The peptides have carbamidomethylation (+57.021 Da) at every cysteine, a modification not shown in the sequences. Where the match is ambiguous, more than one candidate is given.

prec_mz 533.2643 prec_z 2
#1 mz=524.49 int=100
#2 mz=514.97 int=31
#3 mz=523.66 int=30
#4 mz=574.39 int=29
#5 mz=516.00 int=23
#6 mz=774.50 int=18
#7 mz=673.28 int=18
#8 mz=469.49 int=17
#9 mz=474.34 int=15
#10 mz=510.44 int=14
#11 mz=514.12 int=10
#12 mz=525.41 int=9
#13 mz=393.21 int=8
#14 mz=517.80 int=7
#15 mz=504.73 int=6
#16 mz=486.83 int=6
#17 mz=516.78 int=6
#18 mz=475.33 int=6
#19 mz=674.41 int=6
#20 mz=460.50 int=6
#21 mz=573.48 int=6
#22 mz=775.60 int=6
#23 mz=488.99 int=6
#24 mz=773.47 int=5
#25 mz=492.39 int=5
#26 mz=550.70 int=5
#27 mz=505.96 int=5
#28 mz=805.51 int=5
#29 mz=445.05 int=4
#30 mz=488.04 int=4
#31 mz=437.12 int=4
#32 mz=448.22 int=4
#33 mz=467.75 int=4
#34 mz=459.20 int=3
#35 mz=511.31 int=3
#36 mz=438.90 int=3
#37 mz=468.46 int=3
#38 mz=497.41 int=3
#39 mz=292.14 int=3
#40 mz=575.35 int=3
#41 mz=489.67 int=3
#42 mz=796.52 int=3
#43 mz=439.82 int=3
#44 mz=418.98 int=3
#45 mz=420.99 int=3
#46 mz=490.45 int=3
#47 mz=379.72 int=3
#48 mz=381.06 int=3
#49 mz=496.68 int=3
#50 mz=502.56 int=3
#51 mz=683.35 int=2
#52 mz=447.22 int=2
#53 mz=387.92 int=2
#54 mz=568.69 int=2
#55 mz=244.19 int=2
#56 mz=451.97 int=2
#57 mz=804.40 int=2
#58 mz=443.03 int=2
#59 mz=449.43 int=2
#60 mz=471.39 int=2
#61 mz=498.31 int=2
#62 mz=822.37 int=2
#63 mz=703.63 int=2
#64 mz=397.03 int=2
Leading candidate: AGYTVN[+0.9840]NTPK
Reliability: 65%
Other contenders: AGYTVNN[+0.9840]TPK 30%
These differ only in where the modification sits.
Source protein: Staphylococcal secretory antigen ssaA2 (ssaA2, Q99RX4); Position in protein: 200-209; Protein's organism: Staphylococcus aureus
Explained peaks for the leading candidate: 244.19: y2 | 292.14: b3 | 393.21: b4 | 459.20: y4 | 469.49: y8 2+ | 474.34: b5-H2O | 475.33: b5-H2O iso1 | 492.39: b5 | 524.49: parent-H2O 2+ | 574.39: y5 | 575.35: y5 iso1 | 673.28: y6 | 674.41: y6 iso1 | 774.50: y7 | 775.60: y7 iso1 | 804.40: b8-H2O | 805.51: b8-NH3 | 822.37: b8

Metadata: organism=Staphylococcus aureus. Experimental condition: genotype: srtA deletion; treatment: albumin bait; extract: albumin pull-down. Digested with trypsin. Fragment spectra were generated by CID and measured on LTQ Orbitrap Elite. Expect fragment mass errors of up to 0.5 m/z.